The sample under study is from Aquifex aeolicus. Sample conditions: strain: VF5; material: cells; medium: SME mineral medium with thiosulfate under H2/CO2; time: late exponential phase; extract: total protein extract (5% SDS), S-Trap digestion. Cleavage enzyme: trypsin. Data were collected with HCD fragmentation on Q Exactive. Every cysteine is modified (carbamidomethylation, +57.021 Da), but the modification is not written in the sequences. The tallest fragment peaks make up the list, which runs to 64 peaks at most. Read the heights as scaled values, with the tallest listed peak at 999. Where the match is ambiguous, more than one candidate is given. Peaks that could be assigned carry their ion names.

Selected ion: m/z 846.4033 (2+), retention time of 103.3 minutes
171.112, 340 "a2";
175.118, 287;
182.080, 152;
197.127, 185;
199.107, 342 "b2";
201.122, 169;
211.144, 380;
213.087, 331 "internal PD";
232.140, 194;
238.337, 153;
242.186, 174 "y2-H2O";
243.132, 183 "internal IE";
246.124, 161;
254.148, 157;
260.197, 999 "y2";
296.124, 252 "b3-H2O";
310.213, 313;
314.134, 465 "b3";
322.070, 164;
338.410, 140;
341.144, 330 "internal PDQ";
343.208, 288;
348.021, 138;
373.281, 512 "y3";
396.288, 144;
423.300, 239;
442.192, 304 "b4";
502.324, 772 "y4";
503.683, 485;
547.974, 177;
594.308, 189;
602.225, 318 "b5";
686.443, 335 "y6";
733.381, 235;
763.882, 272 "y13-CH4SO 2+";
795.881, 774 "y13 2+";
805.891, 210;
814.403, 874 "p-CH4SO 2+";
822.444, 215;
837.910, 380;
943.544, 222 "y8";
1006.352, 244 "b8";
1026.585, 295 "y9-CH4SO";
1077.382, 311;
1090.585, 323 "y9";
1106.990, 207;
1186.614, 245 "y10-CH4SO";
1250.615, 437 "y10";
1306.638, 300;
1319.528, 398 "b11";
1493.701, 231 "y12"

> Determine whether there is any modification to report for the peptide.
Yes. Reportable: oxidation on M6.

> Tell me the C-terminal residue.
Lysine, symbol K.

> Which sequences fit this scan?
TPDQCM(ox)QEAIEILK (prob. 0.99)

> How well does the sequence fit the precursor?
The theoretical value, m/z 846.4026, yields a relative error of +0.8 ppm.